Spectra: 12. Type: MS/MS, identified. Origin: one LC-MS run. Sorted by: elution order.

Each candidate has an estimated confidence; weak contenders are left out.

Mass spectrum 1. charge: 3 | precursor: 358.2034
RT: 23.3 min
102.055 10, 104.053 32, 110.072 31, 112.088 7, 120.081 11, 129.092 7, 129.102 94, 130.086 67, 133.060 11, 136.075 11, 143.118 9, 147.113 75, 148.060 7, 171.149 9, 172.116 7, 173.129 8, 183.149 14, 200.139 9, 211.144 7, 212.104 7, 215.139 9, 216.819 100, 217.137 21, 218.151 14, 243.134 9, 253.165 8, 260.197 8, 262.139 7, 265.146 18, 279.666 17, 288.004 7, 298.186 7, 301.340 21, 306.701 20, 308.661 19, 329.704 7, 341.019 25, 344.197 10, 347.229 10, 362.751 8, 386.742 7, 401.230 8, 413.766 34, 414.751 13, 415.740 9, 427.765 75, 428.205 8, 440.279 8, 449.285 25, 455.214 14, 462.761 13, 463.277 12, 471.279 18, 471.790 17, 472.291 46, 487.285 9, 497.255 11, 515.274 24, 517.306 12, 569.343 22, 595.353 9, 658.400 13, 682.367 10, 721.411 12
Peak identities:
147.113,y1 +K
260.197,y2 +L
347.229,y3 +S
279.666,y5++ +PN
471.279,y8++ +IRN
401.230,b3 +MIR
515.274,b4 +N
129.102,y1-H2O
130.086,y1-NH3
462.761,y8-NH3++
217.137,a2
104.053,imm. M
112.088,imm. R-NH3
Ranking:
1. MIRNPNSLK	very high, 99%
Elemental formula: C45H81N15O13S
Intensity explained: 33%
Protein match: Ephrin type-B receptor 2 (Ephb2, P54763)
Position in protein: 883-891
Taxon: Mus musculus

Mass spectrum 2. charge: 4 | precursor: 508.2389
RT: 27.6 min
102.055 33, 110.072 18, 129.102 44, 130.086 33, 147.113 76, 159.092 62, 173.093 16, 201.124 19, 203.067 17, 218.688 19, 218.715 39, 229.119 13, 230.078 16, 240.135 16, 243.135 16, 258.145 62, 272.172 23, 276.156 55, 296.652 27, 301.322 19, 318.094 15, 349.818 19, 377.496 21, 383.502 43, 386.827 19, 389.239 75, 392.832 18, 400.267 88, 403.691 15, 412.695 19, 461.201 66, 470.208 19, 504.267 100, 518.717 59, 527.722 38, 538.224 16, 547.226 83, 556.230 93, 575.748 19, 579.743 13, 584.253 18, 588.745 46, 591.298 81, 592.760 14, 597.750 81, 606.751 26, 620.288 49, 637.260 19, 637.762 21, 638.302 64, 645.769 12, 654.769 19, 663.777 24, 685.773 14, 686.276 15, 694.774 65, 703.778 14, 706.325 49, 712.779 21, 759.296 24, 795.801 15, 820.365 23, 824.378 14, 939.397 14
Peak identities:
147.113,y1 +K
400.267,y3 +PR
579.743,b12++
637.260,b13++ +D
694.774,b14++ +D
759.296,b15++ +E
129.102,y1-H2O
130.086,y1-NH3
527.722,b11-NH3++
685.773,b14-H2O++
102.055,imm. E
110.072,imm. H
637.762,b13++ 13C
686.276,b14-H2O++ 13C
Ranking:
1. [Gln->pyro-Glu]-QGGGDHQIHSASDDEIPRK	high, 90%
Elemental formula: C83H128N28O32
Intensity explained: 23%
Further peaks fit a co-eluting peptide: EAGRSHWDDGTNDSDLEK [z=4] - y2 276.156, y3 389.239, y4 504.267, y5 591.298, b6 638.302, y6 706.325, y7 820.365, b7 824.378

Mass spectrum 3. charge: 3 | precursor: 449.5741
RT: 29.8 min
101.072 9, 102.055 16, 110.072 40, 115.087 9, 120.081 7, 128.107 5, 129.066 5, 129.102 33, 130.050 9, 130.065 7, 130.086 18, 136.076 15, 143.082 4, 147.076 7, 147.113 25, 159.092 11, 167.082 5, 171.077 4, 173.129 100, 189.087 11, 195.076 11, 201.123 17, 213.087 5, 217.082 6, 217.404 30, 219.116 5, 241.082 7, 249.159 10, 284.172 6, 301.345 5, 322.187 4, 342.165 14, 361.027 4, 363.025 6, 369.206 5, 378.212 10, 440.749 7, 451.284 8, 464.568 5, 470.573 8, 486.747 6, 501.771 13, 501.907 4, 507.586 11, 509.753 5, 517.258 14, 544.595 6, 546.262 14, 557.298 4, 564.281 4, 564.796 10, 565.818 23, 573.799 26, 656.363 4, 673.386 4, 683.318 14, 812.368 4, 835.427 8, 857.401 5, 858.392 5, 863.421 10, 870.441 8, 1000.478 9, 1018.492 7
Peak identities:
147.113,y1 +K
284.172,y2 +H
378.212,y6++
870.441,y7 +D
517.258,y8++ +Y
573.799,y9++ +L
201.123,b2 +SI
129.102,y1-H2O
130.086,y1-NH3
369.206,y6-H2O++
564.796,y9-H2O++
173.129,a2
102.055,imm. E
110.072,imm. H
136.076,imm. Y
Ranking:
1. SILYDERSVHK	very high, 99%
Elemental formula: C59H95N17O19
Intensity explained: 47%
Protein match: Proteasome subunit alpha type-2 (Psma2, P49722)
Position in protein: 54-64
Taxon: Mus musculus

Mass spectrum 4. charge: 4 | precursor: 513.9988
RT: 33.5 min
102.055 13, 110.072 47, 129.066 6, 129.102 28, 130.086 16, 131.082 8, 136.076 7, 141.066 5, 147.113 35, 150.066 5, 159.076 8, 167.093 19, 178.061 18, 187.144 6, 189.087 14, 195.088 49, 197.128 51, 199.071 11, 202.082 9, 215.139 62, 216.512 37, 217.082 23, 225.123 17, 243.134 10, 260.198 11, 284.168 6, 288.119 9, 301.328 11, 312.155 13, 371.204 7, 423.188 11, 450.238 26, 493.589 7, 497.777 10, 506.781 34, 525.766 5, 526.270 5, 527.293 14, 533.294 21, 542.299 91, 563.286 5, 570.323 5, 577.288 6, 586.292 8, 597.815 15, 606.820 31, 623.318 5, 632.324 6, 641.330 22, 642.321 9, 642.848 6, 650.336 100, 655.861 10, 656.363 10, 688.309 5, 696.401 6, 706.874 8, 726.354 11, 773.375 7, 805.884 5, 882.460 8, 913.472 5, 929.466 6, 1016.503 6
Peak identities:
147.113,y1 +K
260.198,y2 +L
913.472,y9
525.766,y10++ +H
726.354,y13++ +SWQ
243.134,b2 +EL
129.102,y1-H2O
130.086,y1-NH3
284.168,y5-H2O++
225.123,b2-H2O
312.155,b3-H2O
102.055,a1
215.139,a2
110.072,imm. H
526.270,y10++ 13C
Ranking:
1. ELSNSASWQHGSSPSHTLK	high, 90%
Elemental formula: C87H133N27O31
Intensity explained: 26%
Protein match: Microtubule-associated serine/threonine-protein kinase 4 (Mast4, Q811L6)
Position in protein: 2132-2150
Taxon: Mus musculus

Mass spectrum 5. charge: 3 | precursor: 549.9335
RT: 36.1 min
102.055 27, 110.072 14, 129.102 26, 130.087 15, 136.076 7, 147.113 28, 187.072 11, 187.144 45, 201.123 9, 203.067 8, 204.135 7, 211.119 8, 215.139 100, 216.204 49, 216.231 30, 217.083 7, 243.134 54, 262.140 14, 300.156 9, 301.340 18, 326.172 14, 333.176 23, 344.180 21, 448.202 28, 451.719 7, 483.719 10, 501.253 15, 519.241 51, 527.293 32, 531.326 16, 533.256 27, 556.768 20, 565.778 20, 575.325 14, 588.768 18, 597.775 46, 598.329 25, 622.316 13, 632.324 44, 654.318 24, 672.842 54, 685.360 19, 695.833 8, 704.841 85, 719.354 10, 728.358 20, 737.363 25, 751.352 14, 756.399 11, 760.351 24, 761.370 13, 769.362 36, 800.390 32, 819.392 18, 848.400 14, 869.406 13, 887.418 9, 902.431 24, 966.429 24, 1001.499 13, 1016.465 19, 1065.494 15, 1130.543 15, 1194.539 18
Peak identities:
147.113,y1 +K
262.140,y2 +D
333.176,y3 +A
448.202,y4 +D
519.241,y5 +A
632.324,y6 +L
761.370,y7 +E
848.400,y8 +S
527.293,b5
598.329,b6 +A
685.360,b7 +S
800.390,b8 +D
887.418,b9 +S
1016.465,b10 +E
129.102,y1-H2O
130.087,y1-NH3
211.119,b2-NH3
869.406,b9-H2O
556.768,b11-NH3++
300.156,internal LGE
102.055,imm. E
Ranking:
1. ARLGEASDSELADADK	very high, 99%
Elemental formula: C66H110N20O29
Intensity explained: 31%
Protein match: Centrosomal protein of 170 kDa (Cep170, Q6A065)
Position in protein: 1096-1111
Taxon: Mus musculus

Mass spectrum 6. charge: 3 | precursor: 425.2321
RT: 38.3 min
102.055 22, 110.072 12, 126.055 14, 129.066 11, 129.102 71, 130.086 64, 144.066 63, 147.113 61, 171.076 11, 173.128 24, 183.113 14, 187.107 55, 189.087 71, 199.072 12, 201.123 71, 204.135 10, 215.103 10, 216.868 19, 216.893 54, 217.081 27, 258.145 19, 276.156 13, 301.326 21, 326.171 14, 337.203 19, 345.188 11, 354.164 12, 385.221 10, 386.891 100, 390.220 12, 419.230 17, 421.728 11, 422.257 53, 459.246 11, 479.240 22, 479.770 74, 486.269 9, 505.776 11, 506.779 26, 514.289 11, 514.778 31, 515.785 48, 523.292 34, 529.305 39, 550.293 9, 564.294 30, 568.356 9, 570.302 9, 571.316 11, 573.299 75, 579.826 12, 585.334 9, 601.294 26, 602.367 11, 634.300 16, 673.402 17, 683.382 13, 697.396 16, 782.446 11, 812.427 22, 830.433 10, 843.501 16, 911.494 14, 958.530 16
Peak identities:
147.113,y1 +K
204.135,y2 +G
602.367,y5 +ERL
673.402,y6 +A
337.203,y6++
523.292,y9++ +RSE
579.826,y10++ +I
386.891,y10+++
385.221,b3 +DIR
601.294,b5 +SE
479.240,b8++ +AER
564.294,b10++ +LG
129.102,y1-H2O
130.086,y1-NH3
187.107,y2-NH3
585.334,y5-NH3
514.289,y9-H2O++
514.778,y9-NH3++
571.316,y10-NH3++
201.123,a2
573.299,a5
419.230,p-H2O+++
486.269,internal IRSE
102.055,imm. E
Ranking:
1. DIRSEAERLGK	very high, 98%
Elemental formula: C52H92N18O19
Intensity explained: 48%
Protein match: Microtubule cross-linking factor 3 (Mtcl3, Q6NZL0)
Position in protein: 815-825
Taxon: Mus musculus

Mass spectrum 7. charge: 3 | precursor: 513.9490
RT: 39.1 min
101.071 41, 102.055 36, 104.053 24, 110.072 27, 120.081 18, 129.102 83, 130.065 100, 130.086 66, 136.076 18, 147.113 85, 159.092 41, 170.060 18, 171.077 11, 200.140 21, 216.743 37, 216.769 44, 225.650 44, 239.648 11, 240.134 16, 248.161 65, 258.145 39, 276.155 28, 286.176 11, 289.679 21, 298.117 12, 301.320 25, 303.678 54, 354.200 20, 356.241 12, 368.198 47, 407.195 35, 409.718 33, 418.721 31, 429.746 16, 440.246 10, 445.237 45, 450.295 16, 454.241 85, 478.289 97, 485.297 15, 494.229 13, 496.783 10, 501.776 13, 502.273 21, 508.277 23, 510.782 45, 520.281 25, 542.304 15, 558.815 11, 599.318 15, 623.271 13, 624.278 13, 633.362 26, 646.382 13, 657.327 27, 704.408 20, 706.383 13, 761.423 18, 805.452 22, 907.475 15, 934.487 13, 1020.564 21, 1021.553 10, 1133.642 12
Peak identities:
147.113,y1 +K
276.155,y2 +E
407.195,y3 +M
520.281,y4 +L
633.362,y5 +L
704.408,y6 +A
805.452,y7 +T
934.487,y8 +E
478.289,b4
239.648,b4++
303.678,b5++ +Q
368.198,b6++ +E
418.721,b7++ +T
907.475,b8 +A
454.241,b8++
1020.564,b9 +L
510.782,b9++
1133.642,b10 +L
129.102,y1-H2O
130.086,y1-NH3
258.145,y2-H2O
502.273,y4-H2O
409.718,b7-H2O++
445.237,b8-H2O++
501.776,b9-H2O++
558.815,b10-NH3++
450.295,a4
508.277,p-NH3+++
286.176,internal TAL
101.071,imm. Q
102.055,imm. E
104.053,imm. M
110.072,imm. H
Ranking:
1. ARIHQETALLMEK	very high, 99%
Elemental formula: C66H114N20O20S
Intensity explained: 61%
Protein match: Ubiquitin carboxyl-terminal hydrolase 8 (Usp8, Q80U87)
Position in protein: 457-469
Taxon: Mus musculus

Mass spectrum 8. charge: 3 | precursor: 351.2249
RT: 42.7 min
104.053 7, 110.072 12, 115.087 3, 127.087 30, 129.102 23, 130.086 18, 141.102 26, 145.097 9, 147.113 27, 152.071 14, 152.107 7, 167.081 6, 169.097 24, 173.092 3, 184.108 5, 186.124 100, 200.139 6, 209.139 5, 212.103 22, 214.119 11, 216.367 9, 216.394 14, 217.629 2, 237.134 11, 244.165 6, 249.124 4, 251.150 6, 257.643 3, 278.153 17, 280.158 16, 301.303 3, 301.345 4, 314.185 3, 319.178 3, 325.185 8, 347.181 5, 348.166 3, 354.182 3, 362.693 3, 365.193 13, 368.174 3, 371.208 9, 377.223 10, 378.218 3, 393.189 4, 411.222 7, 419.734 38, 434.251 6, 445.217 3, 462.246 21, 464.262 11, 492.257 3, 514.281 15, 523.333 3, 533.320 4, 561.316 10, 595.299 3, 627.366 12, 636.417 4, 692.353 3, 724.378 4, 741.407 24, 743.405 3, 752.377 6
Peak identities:
147.113,y1 +K
244.165,y2 +P
173.092,b2 +TA
129.102,y1-H2O
130.086,y1-NH3
325.185,b4-H2O
145.097,a2
Ranking:
1. TALGPRVLPK	high, 90%
Elemental formula: C48H86N14O12
Intensity explained: 13%
Protein match: Arf-GAP with SH3 domain, ANK repeat and PH domain-containing protein 1 (Asap1, Q9QWY8)
Position in protein: 902-911
Taxon: Mus musculus
Further peaks fit a co-eluting peptide: NVPNLHVMK [z=3] - b2 214.119, y2 278.153, y3 377.223, y4 514.281, y5 627.366, y6 741.407

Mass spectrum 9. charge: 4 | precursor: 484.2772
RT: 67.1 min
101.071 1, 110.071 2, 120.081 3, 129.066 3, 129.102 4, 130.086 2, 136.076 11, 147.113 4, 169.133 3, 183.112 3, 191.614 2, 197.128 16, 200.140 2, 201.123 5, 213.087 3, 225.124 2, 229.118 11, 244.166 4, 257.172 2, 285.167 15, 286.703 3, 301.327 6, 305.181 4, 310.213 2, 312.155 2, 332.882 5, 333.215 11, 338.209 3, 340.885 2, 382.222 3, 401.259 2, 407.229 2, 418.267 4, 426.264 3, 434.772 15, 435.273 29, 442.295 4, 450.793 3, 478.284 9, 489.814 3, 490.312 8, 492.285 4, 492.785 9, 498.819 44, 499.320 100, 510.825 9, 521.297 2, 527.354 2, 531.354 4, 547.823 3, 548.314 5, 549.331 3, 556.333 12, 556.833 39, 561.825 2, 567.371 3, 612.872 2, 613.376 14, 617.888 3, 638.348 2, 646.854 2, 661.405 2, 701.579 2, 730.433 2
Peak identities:
147.113,y1 +K
305.181,y3 +SA
418.267,y4 +I
531.354,y5 +L
285.167,b2 +QR
730.433,b6
521.297,b9++ +PDV
638.348,b11++ +AY
129.102,y1-H2O
130.086,y1-NH3
200.140,y2-H2O
201.123,y2-NH3
101.071,a1
257.172,a2
120.081,imm. F
136.076,imm. Y
Ranking:
1. QRFIGKPDVAYQLISAK	high, 90%
Elemental formula: C89H144N24O24
Intensity explained: 14%
Protein match: Synaptosomal-associated protein 47 (Snap47, Q8R570)
Position in protein: 269-285
Taxon: Mus musculus

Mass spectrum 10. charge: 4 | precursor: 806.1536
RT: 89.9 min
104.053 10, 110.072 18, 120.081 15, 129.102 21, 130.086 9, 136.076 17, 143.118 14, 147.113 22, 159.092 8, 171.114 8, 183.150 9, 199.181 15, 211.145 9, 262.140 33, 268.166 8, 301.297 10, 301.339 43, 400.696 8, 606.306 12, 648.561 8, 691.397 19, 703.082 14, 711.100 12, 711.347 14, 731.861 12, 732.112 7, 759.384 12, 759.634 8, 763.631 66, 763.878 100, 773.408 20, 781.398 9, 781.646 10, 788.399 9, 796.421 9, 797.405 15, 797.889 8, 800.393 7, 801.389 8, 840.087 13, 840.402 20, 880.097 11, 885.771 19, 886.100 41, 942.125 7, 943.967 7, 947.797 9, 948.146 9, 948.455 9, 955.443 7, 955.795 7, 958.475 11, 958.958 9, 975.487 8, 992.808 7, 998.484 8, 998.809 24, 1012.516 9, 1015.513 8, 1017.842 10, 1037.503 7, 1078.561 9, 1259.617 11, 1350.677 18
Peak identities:
147.113,y1 +K
606.306,y5
800.393,y7 +GH
400.696,y7++
958.475,y17++
1259.617,y23++
840.087,y23+++
885.771,y24+++ +H
947.797,y25+++ +W
1017.842,y27+++ +PL
763.631,y27++++
781.398,y28++++ +A
171.114,b2 +VA
268.166,b3 +P
129.102,y1-H2O
130.086,y1-NH3
773.408,b7-H2O
143.118,a2
104.053,imm. M
110.072,imm. H
159.092,imm. W
763.878,y27++++ 13C
781.646,y28++++ 13C
886.100,y24+++ 13C
Ranking:
1. VAPLWHSSSEVLSLADRTLETEGHGMDRK	high, 90%
Elemental formula: C138H221N41O46S
Intensity explained: 49%
Protein match: Signal-induced proliferation-associated 1-like protein 1 (Sipa1l1, Q8C0T5)
Position in protein: 1338-1366
Taxon: Mus musculus

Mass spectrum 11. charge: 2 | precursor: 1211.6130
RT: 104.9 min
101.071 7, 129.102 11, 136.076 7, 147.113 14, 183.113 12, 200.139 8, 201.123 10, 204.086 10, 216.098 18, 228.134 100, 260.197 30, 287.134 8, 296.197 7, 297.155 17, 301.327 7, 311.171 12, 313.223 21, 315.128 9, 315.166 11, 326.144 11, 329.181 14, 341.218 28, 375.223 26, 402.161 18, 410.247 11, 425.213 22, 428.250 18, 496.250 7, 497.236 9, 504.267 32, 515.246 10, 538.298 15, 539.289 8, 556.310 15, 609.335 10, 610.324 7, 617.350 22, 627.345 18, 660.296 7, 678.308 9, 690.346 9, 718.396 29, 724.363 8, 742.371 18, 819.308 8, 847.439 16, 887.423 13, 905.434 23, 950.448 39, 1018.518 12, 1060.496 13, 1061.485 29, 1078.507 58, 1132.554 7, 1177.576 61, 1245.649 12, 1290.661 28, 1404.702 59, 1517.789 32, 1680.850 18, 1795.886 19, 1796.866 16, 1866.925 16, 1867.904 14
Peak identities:
147.113,y1 +K
260.197,y2 +L
375.223,y3 +D
504.267,y4 +E
617.350,y5 +L
718.396,y6 +T
847.439,y7 +E
950.448,y8 +C
1078.507,y9 +Q
1177.576,y10 +V
1290.661,y11 +L
1404.702,y12 +N
1517.789,y13 +L
1680.850,y14 +Y
1795.886,y15 +D
1866.925,y16 +A
228.134,b3 +AGV
341.218,b4 +L
428.250,b5 +S
556.310,b6 +Q
627.345,b7 +A
742.371,b8 +D
905.434,b9 +Y
1018.518,b10 +L
1132.554,b11 +N
1245.649,b12 +L
129.102,y1-H2O
1060.496,y9-H2O
1061.485,y9-NH3
538.298,b6-H2O
609.335,b7-H2O
610.324,b7-NH3
724.363,b8-H2O
887.423,b9-H2O
101.071,a2
200.139,a3
313.223,a4
183.113,internal LS-H2O
201.123,internal LS
216.098,internal SQ
287.134,internal SQA
311.171,internal LSQ-H2O
315.128,internal QAD
329.181,internal LSQ
402.161,internal SQAD
136.076,imm. Y
Ranking:
1. AGVLSQADYLNLVQCETLEDLK	very high, 99%
Elemental formula: C105H172N26O37S
Intensity explained: 84%
Protein match: V-type proton ATPase subunit d 1 (Atp6v0d1, P51863)
Position in protein: 25-46
Taxon: Mus musculus

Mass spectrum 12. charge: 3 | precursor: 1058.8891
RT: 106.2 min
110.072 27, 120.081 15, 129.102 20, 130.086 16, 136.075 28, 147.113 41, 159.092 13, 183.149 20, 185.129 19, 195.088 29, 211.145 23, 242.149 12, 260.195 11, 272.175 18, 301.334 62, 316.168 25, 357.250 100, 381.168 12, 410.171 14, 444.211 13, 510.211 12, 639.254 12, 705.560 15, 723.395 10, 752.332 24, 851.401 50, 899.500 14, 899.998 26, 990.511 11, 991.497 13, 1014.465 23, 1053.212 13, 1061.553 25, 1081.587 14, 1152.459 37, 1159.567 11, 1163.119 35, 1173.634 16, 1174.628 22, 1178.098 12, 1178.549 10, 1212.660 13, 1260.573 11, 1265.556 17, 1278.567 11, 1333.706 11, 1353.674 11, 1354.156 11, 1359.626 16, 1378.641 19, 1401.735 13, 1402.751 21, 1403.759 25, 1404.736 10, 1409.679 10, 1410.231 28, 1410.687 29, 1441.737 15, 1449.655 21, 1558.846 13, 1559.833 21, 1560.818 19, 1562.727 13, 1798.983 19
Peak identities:
147.113,y1 +K
260.195,y2 +L
357.250,y3 +P
899.500,y15++
195.088,b2 +HG
381.168,b3 +W
510.211,b4 +E
639.254,b5 +E
752.332,b6 +L
851.401,b7 +V
1014.465,b8 +Y
1278.567,b10 +YT
1409.679,b23++
129.102,y1-H2O
130.086,y1-NH3
1260.573,b10-H2O
1359.626,b11-H2O
1053.212,p-NH3+++
110.072,imm. H
136.075,imm. Y
159.092,imm. W
899.998,y15++ 13C
Ranking:
1. HGWEELVYYTVPLIQEMESRIMIPLK	high, 90%
Elemental formula: C147H228N34O40S2
Intensity explained: 40%
Protein match: Protein NipSnap homolog 2 (Nipsnap2, O55126)
Position in protein: 251-276
Taxon: Mus musculus

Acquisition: Species: Mus musculus. Sample conditions: strain: C57BL/10J; extract: SDS lysate, MED FASP LysC and trypsin digest. Proteins were digested with trypsin. For these measurements the instrument was Q Exactive HF and fragmentation was done by HCD.